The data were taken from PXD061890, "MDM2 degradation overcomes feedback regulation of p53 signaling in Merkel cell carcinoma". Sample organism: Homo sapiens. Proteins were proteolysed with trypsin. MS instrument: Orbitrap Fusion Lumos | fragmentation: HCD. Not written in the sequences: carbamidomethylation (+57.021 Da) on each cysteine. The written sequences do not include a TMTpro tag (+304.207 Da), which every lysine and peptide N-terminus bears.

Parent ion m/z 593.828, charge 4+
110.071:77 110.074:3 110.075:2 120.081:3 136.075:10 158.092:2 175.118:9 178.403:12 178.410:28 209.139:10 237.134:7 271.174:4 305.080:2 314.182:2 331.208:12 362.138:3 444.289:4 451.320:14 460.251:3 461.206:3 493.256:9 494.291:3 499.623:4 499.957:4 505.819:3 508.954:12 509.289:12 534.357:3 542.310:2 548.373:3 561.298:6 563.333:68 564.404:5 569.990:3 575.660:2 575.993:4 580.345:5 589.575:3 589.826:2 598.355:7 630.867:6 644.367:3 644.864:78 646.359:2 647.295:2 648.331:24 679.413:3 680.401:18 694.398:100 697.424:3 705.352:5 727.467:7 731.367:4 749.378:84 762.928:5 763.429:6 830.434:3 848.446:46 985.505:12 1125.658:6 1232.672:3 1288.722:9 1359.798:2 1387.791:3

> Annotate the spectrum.
y(1): 175.118
y(3): 331.208
y(4): 460.251
y(5): 561.298
y(6): 648.331
y(7): 749.378
y(8): 848.446
y(9): 985.505
y(9)++: 493.256
b(6)++: 505.819
b(7): 1125.658
b(7)++: 563.333
b(8): 1288.722
b(8)++: 644.864
b(9): 1387.791
b(9)++: 694.398
b(10)++: 762.928
b(10)+++: 508.954
b(12)+++: 575.660
y(1)-NH3: 158.092
y(3)-NH3: 314.182
y(7)-H2O: 731.367
y(8)-H2O: 830.434
b(2)-NH3++: 271.174
a(9): 1359.798
parent-NH3++++: 589.575
int VH-CO: 209.139
int VH: 237.134
imm(H): 110.071
imm(Y): 136.075
b(10)+++ M+1: 509.289
b(12)+++ M+1: 575.993
parent-NH3++++ M+1: 589.826
b(10)++ M+1: 763.429

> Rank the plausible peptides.
* RPPILEDYVHVTSTEGVR (confidence 0.99)

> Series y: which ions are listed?
y1, y3, y4, y5, y6, y7, y8 and y9.

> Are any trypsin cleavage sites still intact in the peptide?
Zero missed sites.

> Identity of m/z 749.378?
The peak at m/z 749.378 is assigned to y(7), which represents the last 7 residues (TSTEGVR), charge 1+.

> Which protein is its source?
Chromosome transmission fidelity protein 18 homolog (CHTF18, Q8WVB6), residues 170 to 187.